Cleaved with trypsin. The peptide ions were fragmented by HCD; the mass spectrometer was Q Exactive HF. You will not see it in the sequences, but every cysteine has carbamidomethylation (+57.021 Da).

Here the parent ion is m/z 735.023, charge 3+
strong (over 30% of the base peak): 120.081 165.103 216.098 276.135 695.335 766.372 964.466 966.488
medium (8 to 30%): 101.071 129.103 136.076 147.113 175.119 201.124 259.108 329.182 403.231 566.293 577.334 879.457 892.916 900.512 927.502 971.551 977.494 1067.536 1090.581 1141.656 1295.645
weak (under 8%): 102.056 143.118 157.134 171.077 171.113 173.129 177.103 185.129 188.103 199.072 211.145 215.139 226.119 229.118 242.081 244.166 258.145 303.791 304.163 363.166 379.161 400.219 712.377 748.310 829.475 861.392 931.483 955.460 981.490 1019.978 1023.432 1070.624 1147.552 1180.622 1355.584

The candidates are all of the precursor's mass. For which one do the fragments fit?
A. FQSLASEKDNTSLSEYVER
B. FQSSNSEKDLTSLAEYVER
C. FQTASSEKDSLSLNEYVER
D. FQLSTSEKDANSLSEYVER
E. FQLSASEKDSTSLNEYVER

B fits best.

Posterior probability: 0.99
Annotation: imm F at 120.081 | y6 at 766.372 | y17(2+) at 964.466 | b2 at 276.135 | y8 at 966.488 | int QS at 216.098 | y5 at 695.335 | imm Y at 136.076 | y9 at 1067.536 | y4 at 566.293 | y7 at 879.457 | y1 at 175.119 | b2-17 at 259.108 | y11 at 1295.645 | int SL at 201.124 | imm Q at 101.071 | y3 at 403.231 | int LA at 185.129 | y10 at 1180.622 | int SL-28 at 173.129 | y2 at 304.163 | int DL at 229.118 | y18-17(2+) at 1019.978 | y17-18(2+) at 955.460 | b3 at 363.166 | y12(2+) at 712.377 | int QS-28 at 188.103 | int EK at 258.145 | imm E at 102.056 | b9 at 1023.432 | int LA-28 at 157.134 | int LT at 215.139